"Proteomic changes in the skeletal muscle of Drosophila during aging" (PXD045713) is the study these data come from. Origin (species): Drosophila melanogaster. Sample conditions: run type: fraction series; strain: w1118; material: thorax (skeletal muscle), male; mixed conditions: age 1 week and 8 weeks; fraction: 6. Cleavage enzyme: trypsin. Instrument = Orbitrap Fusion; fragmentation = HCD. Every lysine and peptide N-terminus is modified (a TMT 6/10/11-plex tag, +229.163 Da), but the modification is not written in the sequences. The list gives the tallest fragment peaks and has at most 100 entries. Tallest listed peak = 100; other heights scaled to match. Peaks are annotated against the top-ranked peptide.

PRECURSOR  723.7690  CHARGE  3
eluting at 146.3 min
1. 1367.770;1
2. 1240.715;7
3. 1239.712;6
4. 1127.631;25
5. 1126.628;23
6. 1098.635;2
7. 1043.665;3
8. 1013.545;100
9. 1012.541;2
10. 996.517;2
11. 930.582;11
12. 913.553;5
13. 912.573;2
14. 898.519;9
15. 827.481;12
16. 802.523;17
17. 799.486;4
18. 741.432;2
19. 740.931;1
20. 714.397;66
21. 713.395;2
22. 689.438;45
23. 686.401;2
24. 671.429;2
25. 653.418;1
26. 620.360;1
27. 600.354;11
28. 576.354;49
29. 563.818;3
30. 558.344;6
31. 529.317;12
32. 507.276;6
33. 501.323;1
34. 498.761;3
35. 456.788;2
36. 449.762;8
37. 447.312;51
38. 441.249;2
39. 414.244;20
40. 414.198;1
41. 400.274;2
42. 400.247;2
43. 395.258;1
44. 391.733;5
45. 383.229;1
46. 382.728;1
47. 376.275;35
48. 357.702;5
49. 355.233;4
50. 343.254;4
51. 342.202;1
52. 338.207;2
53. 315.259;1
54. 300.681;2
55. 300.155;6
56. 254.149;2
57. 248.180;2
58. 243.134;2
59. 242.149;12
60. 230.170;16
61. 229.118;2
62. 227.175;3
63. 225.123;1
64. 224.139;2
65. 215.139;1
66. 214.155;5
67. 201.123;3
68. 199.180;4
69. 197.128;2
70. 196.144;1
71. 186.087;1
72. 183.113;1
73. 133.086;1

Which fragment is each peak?
376.275 = y1 +K; 447.312 = y2 +A; 576.354 = y3 +E; 689.438 = y4 +L; 802.523 = y5 +L; 930.582 = y6 +Q; 1043.665 = y7 +I; 343.254 = b1 +L; 400.274 = b2 +G; 529.317 = b3 +E; 600.354 = b4 +A; 714.397 = b5 +N; 827.481 = b6 +I; 898.519 = b7 +A; 1013.545 = b8 +D; 1126.628 = b9 +I; 1239.712 = b10 +I; 1367.770 = b11 +Q; 558.344 = y3-H2O; 671.429 = y4-H2O; 912.573 = y6-H2O; 913.553 = y6-NH3; 456.788 = y6-H2O^2; 996.517 = b8-NH3; 315.259 = a1; 501.323 = a3; 686.401 = a5; 799.486 = a6; 1098.635 = a9; 186.087 = internal AN; 199.180 = internal II-CO; 201.123 = internal DI-CO; 214.155 = internal IQ-CO; 215.139 = internal LE-CO; 225.123 = internal LE-H2O; 227.175 = internal II; 229.118 = internal DI; 242.149 = internal IQ; 243.134 = internal LE; 300.155 = internal IAD; 342.202 = internal DII; 355.233 = internal IIQ; 414.198 = internal NIAD; 230.170 = intact tag; 1127.631 = b9 isotope; 1240.715 = b10 isotope

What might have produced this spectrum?
LGEANIADIIQLLEAK (prob. 99%)

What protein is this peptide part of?
LD47970p (anon-WO0172774.58, Q9VTZ7), residues 36 to 51.